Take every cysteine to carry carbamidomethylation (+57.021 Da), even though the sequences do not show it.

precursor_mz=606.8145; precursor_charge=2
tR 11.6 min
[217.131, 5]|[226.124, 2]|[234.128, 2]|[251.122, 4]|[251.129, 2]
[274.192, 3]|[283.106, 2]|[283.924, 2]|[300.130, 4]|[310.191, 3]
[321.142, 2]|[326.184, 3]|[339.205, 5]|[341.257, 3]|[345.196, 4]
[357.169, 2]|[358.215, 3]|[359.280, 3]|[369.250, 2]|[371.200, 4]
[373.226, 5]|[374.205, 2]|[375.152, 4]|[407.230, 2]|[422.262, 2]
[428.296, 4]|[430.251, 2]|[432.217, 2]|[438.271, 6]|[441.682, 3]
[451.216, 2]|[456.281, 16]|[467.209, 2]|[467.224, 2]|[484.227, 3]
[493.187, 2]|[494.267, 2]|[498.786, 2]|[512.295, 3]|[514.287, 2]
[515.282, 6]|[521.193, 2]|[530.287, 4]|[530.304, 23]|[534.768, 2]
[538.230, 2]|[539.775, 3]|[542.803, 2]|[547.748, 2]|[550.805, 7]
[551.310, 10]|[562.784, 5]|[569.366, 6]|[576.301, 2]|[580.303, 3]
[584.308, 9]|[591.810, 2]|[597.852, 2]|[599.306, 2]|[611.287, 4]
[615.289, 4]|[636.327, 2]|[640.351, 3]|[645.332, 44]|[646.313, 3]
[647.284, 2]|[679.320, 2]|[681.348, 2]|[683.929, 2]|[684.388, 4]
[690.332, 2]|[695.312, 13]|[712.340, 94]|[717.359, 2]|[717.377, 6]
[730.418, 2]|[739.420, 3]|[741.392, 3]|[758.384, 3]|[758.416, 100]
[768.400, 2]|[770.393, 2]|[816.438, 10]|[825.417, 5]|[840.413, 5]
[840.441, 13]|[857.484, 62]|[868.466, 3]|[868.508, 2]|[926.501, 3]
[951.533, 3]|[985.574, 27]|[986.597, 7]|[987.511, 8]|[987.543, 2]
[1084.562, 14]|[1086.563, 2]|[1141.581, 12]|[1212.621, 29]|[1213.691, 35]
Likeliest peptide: AGPFKPNYYR
Confidence in the match: high
Modifications: none; Elemental formula: C58H81N15O14; Mass error: +4.7 ppm; Matched intensity: 26%; Backbone bonds with an ion: 6 of 9; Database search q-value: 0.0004; Measured neutral mass: 1211.614 Da
Ion assignments:
int PFK	373.226
y(3)-NH3	484.227
int PNYY	538.230
y(9)-NH3^2	562.784
y(4)	615.289
y(5)-NH3	695.312
y(5)	712.340
y(6)	840.441
y(7)	987.511
y(8)	1084.562
y(9)	1141.581
precursor	1212.621

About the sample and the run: The enzyme used for digestion was trypsin. The measurements were made on timsTOF Pro.